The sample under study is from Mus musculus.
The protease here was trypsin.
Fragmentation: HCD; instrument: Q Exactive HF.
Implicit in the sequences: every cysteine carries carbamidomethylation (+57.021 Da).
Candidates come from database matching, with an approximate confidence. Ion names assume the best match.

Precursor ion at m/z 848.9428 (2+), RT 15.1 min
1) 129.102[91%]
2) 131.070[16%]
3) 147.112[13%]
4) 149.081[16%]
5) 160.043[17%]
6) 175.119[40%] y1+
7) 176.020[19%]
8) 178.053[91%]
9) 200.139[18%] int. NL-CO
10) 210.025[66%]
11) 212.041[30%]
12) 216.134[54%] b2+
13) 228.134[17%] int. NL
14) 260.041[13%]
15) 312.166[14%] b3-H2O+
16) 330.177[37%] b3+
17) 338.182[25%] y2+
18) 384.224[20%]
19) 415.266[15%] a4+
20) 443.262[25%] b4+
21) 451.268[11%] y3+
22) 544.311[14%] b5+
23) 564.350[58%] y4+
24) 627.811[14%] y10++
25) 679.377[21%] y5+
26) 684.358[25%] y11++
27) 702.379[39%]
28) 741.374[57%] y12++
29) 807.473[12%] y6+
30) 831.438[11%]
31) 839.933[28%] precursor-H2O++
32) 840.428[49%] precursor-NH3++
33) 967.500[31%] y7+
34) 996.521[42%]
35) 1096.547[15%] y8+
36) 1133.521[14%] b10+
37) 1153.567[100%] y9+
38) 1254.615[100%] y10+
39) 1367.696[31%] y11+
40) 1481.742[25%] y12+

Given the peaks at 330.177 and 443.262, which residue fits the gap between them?
Taking the difference yields 113.085, in agreement with leucine or isoleucine (L/I), residue mass 113.084.

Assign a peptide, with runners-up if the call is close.
SKNLTGECKDLIYR
Conf.: 99%
Other contenders: none found